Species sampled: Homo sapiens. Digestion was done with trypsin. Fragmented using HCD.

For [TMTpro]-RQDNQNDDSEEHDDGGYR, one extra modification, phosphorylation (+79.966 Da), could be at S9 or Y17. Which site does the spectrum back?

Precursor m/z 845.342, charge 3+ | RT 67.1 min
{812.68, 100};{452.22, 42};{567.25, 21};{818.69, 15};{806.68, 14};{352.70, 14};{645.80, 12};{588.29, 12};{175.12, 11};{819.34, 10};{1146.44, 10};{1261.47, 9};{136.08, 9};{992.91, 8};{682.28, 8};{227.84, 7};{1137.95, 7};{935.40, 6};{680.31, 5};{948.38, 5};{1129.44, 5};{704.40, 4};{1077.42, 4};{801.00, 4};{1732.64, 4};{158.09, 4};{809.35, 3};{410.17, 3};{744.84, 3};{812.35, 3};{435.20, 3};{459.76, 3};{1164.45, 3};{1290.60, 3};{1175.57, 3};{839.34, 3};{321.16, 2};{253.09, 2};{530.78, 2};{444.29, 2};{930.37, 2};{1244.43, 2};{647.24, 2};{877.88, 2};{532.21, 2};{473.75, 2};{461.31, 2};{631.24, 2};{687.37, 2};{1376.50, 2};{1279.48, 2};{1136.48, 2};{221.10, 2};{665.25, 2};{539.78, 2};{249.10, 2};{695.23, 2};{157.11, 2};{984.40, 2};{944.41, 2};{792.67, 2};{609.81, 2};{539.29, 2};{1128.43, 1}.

[TMTpro]-RQDNQNDDS[Phospho]EEHDDGGYR, with S9 as the site. For y4 at 452.22, y5 at 567.25 and y7 at 819.34, S9 gives a match and placement on Y17 gives none.

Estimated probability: 99%
What each peak is: 175.12 is y1, 452.22 is y4, 567.25 is y5, 682.28 is y6, 819.34 is y7, 410.17 is y7²⁺, 948.38 is y8, 1077.42 is y9, 461.31 is b1, 704.40 is b3, 352.70 is b3²⁺, 473.75 is b5²⁺, 530.78 is b6²⁺, 1175.57 is b7, 588.29 is b7²⁺, 1290.60 is b8, 645.80 is b8²⁺, 157.11 is y1-H2O, 158.09 is y1-NH3, 321.16 is y2-NH3, 435.20 is y4-NH3, 665.25 is y6-NH3, 930.37 is y8-H2O, 1146.44 is y10-H3PO4, 1261.47 is y11-H3PO4, 631.24 is y11-H3PO4²⁺, 1376.50 is y12-H3PO4, 1732.64 is y15-H3PO4, 687.37 is b3-NH3, 680.31 is b9-H3PO4²⁺, 744.84 is b10-H3PO4²⁺, 809.35 is b11-H3PO4²⁺, 877.88 is b12-H3PO4²⁺, 935.40 is b13-H3PO4²⁺, 992.91 is b14-H3PO4²⁺, 812.68 is precursor-H3PO4³⁺, 839.34 is precursor-H2O³⁺, 253.09 is int(HD), 136.08 is Y immonium